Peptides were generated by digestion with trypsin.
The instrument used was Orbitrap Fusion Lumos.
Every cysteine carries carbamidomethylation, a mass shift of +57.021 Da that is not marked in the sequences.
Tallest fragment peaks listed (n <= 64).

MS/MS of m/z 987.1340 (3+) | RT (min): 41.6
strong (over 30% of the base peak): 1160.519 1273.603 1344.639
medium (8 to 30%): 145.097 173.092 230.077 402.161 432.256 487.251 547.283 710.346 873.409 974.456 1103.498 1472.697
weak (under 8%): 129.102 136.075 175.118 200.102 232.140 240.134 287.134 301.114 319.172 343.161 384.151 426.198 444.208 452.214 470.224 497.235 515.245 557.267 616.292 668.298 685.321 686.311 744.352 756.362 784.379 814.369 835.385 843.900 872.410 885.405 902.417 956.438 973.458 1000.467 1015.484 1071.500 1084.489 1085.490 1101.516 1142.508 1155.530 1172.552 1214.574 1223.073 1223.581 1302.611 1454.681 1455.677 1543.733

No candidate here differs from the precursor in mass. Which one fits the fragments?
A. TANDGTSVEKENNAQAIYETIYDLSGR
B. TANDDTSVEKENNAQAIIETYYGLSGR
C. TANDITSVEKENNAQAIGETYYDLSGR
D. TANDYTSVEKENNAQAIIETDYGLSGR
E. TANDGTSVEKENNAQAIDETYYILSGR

C fits best. b and y ion matches: 10 for A, 7 for B, 24 for C, 7 for D and 8 for E.

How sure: secure
Annotated peaks:
136.075,imm. Y
145.097,a2
173.092,b2
175.118,y1
200.102,internal AQ
230.077,internal ND
232.140,y2
287.134,b3
301.114,internal AND
319.172,y3
343.161,internal NDI
384.151,b4-18
402.161,b4
432.256,y4
444.208,internal NDIT
487.251,a5
497.235,b5-18
515.245,b5
547.283,y5
616.292,b6
710.346,y6
744.352,b14(2+)
784.379,b8-18
835.385,b16-17(2+)
843.900,b16(2+)
873.409,y7
956.438,y8-18
974.456,y8
1085.490,y9-18
1103.498,y9
1142.508,y10-18
1160.519,y10
1172.552,y21(2+)
1214.574,y22-17(2+)
1223.073,y22(2+)
1223.581,y22(2+) iso1
1273.603,y11
1302.611,b12
1344.639,y12
1454.681,y13-18
1455.677,y13-17
1472.697,y13
1543.733,y14